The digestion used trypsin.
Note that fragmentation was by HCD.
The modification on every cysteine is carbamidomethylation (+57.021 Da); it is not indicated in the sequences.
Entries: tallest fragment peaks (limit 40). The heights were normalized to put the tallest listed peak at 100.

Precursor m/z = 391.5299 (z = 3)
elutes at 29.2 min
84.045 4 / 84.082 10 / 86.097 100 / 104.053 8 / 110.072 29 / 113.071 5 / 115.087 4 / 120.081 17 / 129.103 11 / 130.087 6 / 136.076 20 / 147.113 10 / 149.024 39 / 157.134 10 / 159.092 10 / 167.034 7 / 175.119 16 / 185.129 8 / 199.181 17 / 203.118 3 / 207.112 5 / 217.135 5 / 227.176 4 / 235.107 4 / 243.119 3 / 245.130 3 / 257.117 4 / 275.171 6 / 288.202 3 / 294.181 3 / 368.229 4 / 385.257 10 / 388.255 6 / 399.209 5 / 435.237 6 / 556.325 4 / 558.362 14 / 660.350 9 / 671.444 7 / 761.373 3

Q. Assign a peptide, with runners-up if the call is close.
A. PFMHGSMPLR [firm]

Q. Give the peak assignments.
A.
86.097  imm L/I
104.053  imm M
110.072  imm H
120.081  imm F
175.119  y1
217.135  a2
245.130  b2
257.117  b4++
288.202  y2
368.229  y3-NH3
385.257  y3
399.209  y7++
660.350  y6

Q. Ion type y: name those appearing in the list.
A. y1, y2, y3, y6 and y7.

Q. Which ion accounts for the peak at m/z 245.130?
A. mz=245.130; ion=b2; description=the first 2 residues (PF), charge 1+